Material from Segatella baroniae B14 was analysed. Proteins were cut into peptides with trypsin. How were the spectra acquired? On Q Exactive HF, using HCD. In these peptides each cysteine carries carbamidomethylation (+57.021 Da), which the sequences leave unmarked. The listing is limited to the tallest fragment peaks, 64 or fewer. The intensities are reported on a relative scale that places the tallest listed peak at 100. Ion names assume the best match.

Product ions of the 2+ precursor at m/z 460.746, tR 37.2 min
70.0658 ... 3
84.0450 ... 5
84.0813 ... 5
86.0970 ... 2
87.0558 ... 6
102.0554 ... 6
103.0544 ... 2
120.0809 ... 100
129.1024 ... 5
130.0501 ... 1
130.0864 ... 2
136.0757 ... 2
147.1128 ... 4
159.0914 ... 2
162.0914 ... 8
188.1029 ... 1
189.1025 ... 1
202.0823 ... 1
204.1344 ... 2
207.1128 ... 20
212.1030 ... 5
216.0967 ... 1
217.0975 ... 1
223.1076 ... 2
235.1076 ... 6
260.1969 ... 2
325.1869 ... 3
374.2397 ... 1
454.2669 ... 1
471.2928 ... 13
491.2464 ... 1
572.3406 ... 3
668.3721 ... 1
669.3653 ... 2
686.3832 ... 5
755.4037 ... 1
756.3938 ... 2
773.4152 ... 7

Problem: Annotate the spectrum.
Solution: 70.0658 = imm(P); 84.0813 = imm(K-NH3); 86.0970 = imm(L/I); 87.0558 = imm(N); 120.0809 = imm(F); 129.1024 = y(1)-H2O; 130.0864 = y(1)-NH3; 147.1128 = y(1); 188.1029 = internal-NT-CO; 202.0823 = internal-SN; 207.1128 = a(2); 212.1030 = internal-PN; 216.0967 = internal-NT; 217.0975 = b(2)-H2O; 235.1076 = b(2); 260.1969 = y(2); 325.1869 = internal-PNL; 374.2397 = y(3); 454.2669 = y(4)-NH3; 471.2928 = y(4); 572.3406 = y(5); 668.3721 = y(6)-H2O; 686.3832 = y(6); 755.4037 = y(7)-H2O; 756.3938 = y(7)-NH3; 773.4152 = y(7)

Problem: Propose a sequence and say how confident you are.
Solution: FSNTPNLK (very strong)

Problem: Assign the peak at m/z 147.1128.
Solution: The signal at m/z 147.1128 is annotated y(1): the last residue (K), charge 1+.

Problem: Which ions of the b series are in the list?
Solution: b2.

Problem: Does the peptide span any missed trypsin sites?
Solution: None present.

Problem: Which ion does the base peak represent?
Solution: For m/z 120.0809, the assignment is imm(F): the immonium ion of phenylalanine.